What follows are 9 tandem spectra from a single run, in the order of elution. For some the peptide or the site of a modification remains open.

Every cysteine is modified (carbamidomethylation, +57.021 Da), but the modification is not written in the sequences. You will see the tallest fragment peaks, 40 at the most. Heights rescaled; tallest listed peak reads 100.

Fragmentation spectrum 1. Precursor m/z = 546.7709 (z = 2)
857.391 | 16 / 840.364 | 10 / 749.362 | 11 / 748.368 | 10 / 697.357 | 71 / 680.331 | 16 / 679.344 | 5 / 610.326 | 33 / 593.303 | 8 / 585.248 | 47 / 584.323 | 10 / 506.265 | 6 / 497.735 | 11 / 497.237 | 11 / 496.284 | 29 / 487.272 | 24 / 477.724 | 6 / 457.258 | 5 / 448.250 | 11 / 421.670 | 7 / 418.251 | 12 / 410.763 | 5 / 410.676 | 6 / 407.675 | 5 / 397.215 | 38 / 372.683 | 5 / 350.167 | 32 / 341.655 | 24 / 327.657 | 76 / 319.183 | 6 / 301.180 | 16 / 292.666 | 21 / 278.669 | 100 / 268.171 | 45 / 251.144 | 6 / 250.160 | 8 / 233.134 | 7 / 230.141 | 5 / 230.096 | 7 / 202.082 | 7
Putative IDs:
#1 SR(+6)S(ph)TLGHSR(+6) | doubtful
#2 SR(+6)ST(ph)LGHSR(+6) | doubtful
The peaks do not settle the modification site.
Labelled peaks (top candidate): {"233.13": "b2-NH3", "250.16": "b2", "251.14": "y2-NH3", "268.17": "y2", "319.18": "b3-H3PO4"}

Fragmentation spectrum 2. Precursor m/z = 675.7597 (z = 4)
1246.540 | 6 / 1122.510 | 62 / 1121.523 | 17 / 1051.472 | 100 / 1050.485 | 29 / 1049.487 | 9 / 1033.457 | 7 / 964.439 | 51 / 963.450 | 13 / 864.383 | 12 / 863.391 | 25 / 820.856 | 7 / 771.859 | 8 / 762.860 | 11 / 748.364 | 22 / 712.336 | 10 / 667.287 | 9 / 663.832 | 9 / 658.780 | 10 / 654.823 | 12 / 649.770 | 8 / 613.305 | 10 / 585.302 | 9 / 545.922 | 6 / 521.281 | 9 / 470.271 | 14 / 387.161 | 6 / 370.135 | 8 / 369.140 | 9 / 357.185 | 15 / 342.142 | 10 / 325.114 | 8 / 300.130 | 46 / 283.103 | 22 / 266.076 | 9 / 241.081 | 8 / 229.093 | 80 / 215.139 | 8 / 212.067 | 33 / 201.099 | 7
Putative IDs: unknown

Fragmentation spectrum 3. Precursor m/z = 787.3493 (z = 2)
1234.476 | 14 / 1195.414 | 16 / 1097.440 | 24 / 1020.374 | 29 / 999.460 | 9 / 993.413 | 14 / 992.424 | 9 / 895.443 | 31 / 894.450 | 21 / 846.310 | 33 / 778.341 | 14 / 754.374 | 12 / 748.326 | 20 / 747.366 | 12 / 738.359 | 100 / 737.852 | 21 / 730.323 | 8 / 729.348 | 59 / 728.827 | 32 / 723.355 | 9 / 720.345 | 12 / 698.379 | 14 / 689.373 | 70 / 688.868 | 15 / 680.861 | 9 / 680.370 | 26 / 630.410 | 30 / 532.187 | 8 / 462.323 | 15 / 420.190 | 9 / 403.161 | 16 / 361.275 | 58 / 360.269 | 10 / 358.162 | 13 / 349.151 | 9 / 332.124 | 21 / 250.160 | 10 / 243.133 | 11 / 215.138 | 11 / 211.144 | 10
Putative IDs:
#1 R(+6)SS(ph)DTSGS(ph)PATPLK(+4) | tentative
#2 R(+6)S(ph)SDTSGS(ph)PATPLK(+4) | doubtful
#3 R(+6)SS(ph)DTS(ph)GSPATPLK(+4) | doubtful
The peaks do not settle the modification site.
Labelled peaks (top candidate): {"250.16": "b2", "361.28": "y3", "462.32": "y4", "532.19": "b4", "630.41": "y6", "738.36": "precursor-H3PO4++", "778.34": "precursor-H2O++", "846.31": "b8-H3PO4", "1195.41": "b11-H2O"}

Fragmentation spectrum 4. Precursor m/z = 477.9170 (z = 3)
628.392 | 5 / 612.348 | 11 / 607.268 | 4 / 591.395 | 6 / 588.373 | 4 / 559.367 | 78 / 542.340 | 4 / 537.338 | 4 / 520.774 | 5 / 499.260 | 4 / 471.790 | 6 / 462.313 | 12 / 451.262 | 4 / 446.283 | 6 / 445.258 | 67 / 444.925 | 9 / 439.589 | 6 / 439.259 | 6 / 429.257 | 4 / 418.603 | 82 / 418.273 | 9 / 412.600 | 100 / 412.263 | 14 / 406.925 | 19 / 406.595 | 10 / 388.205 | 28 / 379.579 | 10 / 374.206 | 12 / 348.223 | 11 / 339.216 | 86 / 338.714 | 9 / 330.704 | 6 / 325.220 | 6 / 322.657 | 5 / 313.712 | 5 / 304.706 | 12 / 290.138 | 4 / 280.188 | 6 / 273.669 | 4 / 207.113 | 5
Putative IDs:
#1 R(+6)S(ph)LTR(+6)S(ph)PPAIR(+6) | tentative
#2 R(+6)SLT(ph)R(+6)S(ph)PPAIR(+6) | tentative
The peaks do not settle the modification site.
Source protein: Serine/arginine repetitive matrix protein 2 (SRRM2, Q9UQ35)
Labelled peaks (top candidate): {"280.19": "y5++", "304.71": "b5-H3PO4++", "388.21": "b6-H3PO4++", "445.26": "precursor-H3PO4+++", "446.28": "b4-H3PO4", "462.31": "y4", "520.77": "b9-H3PO4++", "542.34": "y5-NH3", "559.37": "y5", "628.39": "y6-H3PO4"}

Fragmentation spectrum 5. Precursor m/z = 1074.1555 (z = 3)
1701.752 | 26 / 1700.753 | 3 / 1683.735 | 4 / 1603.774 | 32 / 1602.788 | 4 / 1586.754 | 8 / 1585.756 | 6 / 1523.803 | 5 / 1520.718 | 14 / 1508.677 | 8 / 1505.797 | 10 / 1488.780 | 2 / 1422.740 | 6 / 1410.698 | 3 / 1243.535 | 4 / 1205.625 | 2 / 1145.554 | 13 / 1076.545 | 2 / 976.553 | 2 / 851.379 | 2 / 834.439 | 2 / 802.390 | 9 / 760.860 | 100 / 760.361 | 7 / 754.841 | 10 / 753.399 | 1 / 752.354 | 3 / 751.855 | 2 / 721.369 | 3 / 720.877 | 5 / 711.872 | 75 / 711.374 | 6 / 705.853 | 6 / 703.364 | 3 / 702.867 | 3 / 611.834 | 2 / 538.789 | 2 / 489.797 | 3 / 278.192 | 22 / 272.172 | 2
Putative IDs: unassigned

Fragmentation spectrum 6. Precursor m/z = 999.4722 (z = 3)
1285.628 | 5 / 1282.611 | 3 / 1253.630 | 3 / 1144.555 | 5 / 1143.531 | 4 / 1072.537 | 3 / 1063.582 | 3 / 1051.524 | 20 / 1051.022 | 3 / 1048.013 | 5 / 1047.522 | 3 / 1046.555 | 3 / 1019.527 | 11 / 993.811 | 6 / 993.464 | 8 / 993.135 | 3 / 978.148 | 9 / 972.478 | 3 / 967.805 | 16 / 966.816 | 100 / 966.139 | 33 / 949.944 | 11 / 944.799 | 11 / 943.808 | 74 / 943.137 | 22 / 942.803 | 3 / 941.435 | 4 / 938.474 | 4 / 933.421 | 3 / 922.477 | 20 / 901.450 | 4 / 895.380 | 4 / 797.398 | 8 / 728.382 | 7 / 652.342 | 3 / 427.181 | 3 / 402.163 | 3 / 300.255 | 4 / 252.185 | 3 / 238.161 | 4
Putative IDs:
#1 S(ph)PR(+6)PQQDPAR(+6)PQEPTM(ox)PPPETPSEGR(+6) | tentative
Labelled peaks: {"238.16": "y2", "427.18": "b3", "652.34": "y6", "728.38": "internal PR(+6)PQQD", "797.40": "b7-H3PO4", "895.38": "b7", "943.81": "y25+++", "966.82": "precursor-H3PO4+++", "978.15": "precursor-CH4SO+++", "993.46": "precursor-H2O+++", "1019.53": "y19-CH4SO++", "1051.52": "y19++", "1072.54": "y10", "1253.63": "y23-CH4SO++", "1285.63": "y23++"}

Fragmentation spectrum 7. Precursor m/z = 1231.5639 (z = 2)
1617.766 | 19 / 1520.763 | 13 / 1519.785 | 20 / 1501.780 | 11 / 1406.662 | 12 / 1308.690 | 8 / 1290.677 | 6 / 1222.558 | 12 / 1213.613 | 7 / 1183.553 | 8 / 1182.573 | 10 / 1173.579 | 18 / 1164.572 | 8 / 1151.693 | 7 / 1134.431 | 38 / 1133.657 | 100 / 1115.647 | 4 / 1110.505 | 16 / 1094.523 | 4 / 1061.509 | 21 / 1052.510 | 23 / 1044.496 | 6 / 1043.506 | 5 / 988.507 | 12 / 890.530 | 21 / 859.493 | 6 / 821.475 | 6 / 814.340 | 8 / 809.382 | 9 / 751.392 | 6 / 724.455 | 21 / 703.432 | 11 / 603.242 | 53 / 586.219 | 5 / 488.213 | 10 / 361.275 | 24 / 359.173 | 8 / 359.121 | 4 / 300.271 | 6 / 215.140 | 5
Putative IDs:
#1 EIPFNEDPNPNTHSS(ph)GPSTPLK(+4) | tentative
#2 EIPFNEDPNPNTHS(ph)SGPSTPLK(+4) | doubtful
#3 EIPFNEDPNPNTHSSGPST(ph)PLK(+4) | doubtful
The peaks do not settle the modification site.
Source protein: C2 domain-containing protein 5 (C2CD5, Q86YS7)
Labelled peaks (top candidate): {"215.14": "a2", "359.12": "internal NED", "359.17": "internal PFN", "361.28": "y3", "488.21": "internal PFNE", "603.24": "internal PFNED", "703.43": "y7", "809.38": "y15++", "859.49": "y9-H3PO4", "1061.51": "y20-H3PO4++", "1094.52": "y10", "1110.51": "y20++", "1182.57": "precursor-H3PO4++", "1222.56": "precursor-H2O++", "1308.69": "y13-H3PO4", "1406.66": "y13", "1519.79": "y15-H3PO4", "1617.77": "y15"}

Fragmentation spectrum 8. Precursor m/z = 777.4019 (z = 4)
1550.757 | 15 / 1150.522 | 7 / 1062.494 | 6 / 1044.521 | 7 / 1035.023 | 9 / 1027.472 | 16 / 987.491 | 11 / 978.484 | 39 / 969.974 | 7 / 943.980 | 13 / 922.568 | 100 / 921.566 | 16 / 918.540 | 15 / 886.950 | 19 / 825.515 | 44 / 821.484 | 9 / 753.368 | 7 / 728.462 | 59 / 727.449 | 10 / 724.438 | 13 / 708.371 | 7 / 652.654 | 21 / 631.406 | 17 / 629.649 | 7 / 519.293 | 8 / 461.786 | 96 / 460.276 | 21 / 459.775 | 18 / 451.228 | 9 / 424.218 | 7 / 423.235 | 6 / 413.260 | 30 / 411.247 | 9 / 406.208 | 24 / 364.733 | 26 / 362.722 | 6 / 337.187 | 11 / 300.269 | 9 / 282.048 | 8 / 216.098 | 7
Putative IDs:
#1 NS(ph)PGLGSLVSPHGPHMPPAASIPPPPGLGGVK(+4) | leaning
#2 NSPGLGSLVS(ph)PHGPHMPPAASIPPPPGLGGVK(+4) | doubtful
The peaks do not settle the modification site.
Source protein: RING finger protein 214 (RNF214, Q8ND24)
Labelled peaks (top candidate): {"282.05": "b2", "337.19": "internal PPAA", "364.73": "y8++", "413.26": "y9++", "424.22": "internal PPAAS", "451.23": "b5-H3PO4", "461.79": "y10++", "519.29": "internal PPPGLG", "631.41": "y7", "708.37": "b8-H3PO4", "728.46": "y8", "825.52": "y9", "922.57": "y10", "943.98": "b20-H3PO4++", "987.49": "b21-H3PO4++", "1027.47": "b21-H2O++", "1550.76": "b16-H3PO4"}

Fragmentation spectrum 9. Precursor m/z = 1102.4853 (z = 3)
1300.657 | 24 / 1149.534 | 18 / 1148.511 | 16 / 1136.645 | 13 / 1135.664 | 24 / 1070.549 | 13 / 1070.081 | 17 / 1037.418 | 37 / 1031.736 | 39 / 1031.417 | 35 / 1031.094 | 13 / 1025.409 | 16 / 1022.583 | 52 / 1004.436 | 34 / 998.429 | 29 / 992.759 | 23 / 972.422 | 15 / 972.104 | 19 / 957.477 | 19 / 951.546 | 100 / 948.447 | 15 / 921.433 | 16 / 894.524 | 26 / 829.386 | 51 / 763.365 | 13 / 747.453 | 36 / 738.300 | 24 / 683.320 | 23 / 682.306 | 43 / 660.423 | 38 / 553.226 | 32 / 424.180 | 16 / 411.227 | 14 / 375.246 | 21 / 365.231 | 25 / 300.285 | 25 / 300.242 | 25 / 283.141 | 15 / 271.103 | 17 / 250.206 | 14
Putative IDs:
#1 NAPPGGDEPLAETES(ph)ES(ph)EAELAGFSPVVDVK(+4) | tentative
#2 NAPPGGDEPLAET(ph)ESES(ph)EAELAGFSPVVDVK(+4) | doubtful
#3 NAPPGGDEPLAET(ph)ES(ph)ESEAELAGFSPVVDVK(+4) | doubtful
The peaks do not settle the modification site.
Source protein: Reticulophagy regulator 2 (RETREG2, Q8NC44)
Labelled peaks (top candidate): {"250.21": "y2", "283.14": "b3", "365.23": "y3", "411.23": "internal EPLA", "424.18": "internal PPGGD", "553.23": "internal PPGGDE", "660.42": "y6", "738.30": "b8", "747.45": "y7", "894.52": "y8", "948.45": "b10", "951.55": "y9", "1022.58": "y10", "1135.66": "y11", "1148.51": "b12"}

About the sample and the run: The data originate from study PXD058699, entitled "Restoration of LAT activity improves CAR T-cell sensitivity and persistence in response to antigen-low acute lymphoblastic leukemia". Taxonomy: Homo sapiens. Sample details: strain: Jurkat (CD22BBz CAR clone) co-incubated with NALM6; material: cells; time: 15 min co-incubation; extract: phosphopeptides (TiO2 and Fe-NTA enrichment); fraction: high pH fraction 5. Peptides were generated by digestion with trypsin. For these measurements the instrument was Q Exactive HF-X and fragmentation was done by HCD.